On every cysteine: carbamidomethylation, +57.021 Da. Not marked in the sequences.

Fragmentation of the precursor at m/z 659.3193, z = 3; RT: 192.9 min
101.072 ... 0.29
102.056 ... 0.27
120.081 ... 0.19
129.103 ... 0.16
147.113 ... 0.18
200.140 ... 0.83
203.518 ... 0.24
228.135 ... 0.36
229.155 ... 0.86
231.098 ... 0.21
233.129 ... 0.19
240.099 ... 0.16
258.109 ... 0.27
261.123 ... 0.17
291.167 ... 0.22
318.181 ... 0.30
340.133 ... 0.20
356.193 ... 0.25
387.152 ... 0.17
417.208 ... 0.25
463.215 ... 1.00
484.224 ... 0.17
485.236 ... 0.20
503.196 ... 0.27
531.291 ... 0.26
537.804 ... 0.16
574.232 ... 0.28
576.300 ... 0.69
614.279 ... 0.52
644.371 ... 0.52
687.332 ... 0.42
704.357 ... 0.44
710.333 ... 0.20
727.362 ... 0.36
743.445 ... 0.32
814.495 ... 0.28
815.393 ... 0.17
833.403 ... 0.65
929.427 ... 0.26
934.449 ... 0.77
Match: NLQEEISDLTEQLGS[+27.9949]SGK, probable, 85%; none of these, outside chance, 15%
Elemental formula: C81H134N22O35
Matched intensity: 68%
Bonds covered: 13 of 17
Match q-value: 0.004
Taxon: Homo sapiens
Measured neutral mass: 1974.936 Da
Marked peaks:
mz,ion
101.072,immonium Q
102.056,immonium E
129.103,y1-H2O
147.113,y1
200.140,a2
228.135,b2
231.098,int TE
240.099,int QE-H2O
258.109,int QE
291.167,y3
356.193,b3
387.152,int QEE
417.208,y8²⁺
463.215,y5
485.236,b4
576.300,y6
614.279,b5
687.332,y7-NH3
704.357,y7
710.333,b6-NH3
727.362,b6
815.393,y8-H2O
833.403,y8
929.427,b8
934.449,y9

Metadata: The sample analysed here came from Homo sapiens. Sample details: run type: pooled QC; method: Q Exactive HF-X, label-free data-dependent acquisition, unfractionated. The proteins underwent trypsin digestion. MS/MS fragmentation: HCD.